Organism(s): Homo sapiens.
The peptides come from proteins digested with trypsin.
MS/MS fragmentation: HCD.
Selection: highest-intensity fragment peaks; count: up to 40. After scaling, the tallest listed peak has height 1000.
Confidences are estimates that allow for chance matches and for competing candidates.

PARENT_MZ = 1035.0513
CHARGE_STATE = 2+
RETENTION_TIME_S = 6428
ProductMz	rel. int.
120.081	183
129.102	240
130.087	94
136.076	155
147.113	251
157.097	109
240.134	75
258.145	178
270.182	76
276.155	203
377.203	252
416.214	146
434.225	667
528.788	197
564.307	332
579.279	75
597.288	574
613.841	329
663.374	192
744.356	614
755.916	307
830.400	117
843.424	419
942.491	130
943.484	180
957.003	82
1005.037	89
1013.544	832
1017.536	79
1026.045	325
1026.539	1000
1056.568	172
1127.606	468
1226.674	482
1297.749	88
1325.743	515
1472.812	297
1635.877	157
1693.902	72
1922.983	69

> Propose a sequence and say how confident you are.
(+43.01)-IISSDRDLLAVVFYGTEK [0.99]

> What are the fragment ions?
120.081 [immonium F], 129.102 [a1], 130.087 [y1-NH3], 136.076 [immonium Y], 147.113 [y1], 157.097 [b1], 258.145 [y2-H2O], 270.182 [b2], 276.155 [y2], 377.203 [y3], 416.214 [y4-H2O], 434.225 [y4], 528.788 [b9^2], 564.307 [b10^2], 579.279 [y5-H2O], 597.288 [y5], 613.841 [b11^2], 663.374 [b12^2], 744.356 [y6], 755.916 [y13^2], 830.400 [b7], 843.424 [y7], 942.491 [y8], 943.484 [b8], 957.003 [y17^2], 1026.045 [precursor-H2O^2], 1026.539 [precursor-NH3^2], 1056.568 [b9], 1127.606 [b10], 1226.674 [b11], 1297.749 [a12], 1325.743 [b12], 1472.812 [b13], 1635.877 [b14], 1922.983 [b17]

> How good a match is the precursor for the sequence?
Taking 1035.0493 as the calculated m/z, the error equals +1.9 ppm.

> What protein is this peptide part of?
X-ray repair cross-complementing protein 6 (XRCC6, P12956), residues 75 to 92.